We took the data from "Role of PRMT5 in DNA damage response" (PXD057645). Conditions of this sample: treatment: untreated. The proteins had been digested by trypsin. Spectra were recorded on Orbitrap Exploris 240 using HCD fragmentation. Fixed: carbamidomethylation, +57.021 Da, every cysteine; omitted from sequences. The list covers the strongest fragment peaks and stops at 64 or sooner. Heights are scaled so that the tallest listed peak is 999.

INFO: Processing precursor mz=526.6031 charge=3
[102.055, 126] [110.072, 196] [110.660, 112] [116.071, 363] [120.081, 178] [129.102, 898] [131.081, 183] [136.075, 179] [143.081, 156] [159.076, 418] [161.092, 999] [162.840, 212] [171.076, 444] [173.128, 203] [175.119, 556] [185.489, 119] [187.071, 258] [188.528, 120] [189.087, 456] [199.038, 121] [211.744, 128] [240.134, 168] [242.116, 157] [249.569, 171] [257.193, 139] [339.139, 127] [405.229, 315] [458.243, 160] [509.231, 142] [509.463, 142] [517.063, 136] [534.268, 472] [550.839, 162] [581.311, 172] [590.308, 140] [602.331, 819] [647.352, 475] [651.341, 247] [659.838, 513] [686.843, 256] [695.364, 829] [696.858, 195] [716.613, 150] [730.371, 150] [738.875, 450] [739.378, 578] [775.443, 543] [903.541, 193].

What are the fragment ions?
* 175.119 = y1
* 405.229 = y3
* 534.268 = y4
* 647.352 = y5
* 775.443 = y6
* 903.541 = y7
* 602.331 = y10²⁺
* 659.838 = y11²⁺
* 695.364 = y12²⁺
* 738.875 = y13²⁺
* 189.087 = b2
* 651.341 = y11-NH3²⁺
* 686.843 = y12-NH3²⁺
* 730.371 = y13-NH3²⁺
* 171.076 = b2-H2O
* 242.116 = b3-H2O
* 161.092 = a2
* 131.081 = SA-CO internal
* 159.076 = SA internal
* 187.071 = AD internal
* 102.055 = immonium E
* 739.378 = y13²⁺+i

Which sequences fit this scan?
TSADGNEKKIEMVR
Match probability: 0.99